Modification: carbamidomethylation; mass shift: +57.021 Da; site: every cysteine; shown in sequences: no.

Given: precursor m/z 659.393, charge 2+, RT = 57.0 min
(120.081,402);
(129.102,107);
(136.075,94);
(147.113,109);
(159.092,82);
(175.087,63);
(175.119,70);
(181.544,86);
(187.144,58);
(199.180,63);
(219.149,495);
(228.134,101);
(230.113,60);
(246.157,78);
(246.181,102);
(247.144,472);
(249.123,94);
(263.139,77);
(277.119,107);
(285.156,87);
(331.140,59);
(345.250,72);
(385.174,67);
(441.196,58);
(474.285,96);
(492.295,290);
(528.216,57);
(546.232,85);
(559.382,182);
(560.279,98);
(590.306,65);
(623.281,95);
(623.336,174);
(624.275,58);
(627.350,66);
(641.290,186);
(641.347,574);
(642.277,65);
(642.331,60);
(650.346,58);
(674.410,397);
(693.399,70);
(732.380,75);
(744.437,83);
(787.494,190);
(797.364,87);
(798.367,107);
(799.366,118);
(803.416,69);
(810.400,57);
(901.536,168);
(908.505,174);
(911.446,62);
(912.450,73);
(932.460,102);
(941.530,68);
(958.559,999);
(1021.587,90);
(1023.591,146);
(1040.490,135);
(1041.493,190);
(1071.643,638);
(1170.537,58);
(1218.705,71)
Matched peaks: Imm-F 120.081 | y1-H2O 129.102 | y1 147.113 | a2 219.149 | int. NL 228.134 | y2 246.181 | b2 247.144 | int. IGN 285.156 | y3 345.250 | y5 559.382 | b6-NH3 627.350 | y6 674.410 | y7 787.494 | y8 901.536 | y9-NH3 941.530 | y9 958.559 | y10 1071.643 | y11 1218.705
Peptide matches:
  VFIGNLN(deam)TLVVK, probability 99%
Mods: deamidation on N7
Elemental formula: C62H104N14O17
Calculated mass: 1316.7704 Da
Matched intensity: 50%
Backbone bonds with an ion: 10 of 11
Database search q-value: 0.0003
Neutral mass: 1316.771 Da

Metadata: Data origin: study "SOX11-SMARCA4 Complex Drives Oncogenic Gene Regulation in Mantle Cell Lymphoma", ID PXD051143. Source species: Homo sapiens. Sample conditions: strain: JVM2; material: nuclear protein extract; genotype: BioID2 only (control); treatment: doxycycline 0.1 ug/mL and biotin 50 uM; time: 24 h; extract: streptavidin pull-down of biotinylated proteins. The proteins had been digested by trypsin. Spectra were recorded on Orbitrap Fusion Lumos using HCD fragmentation.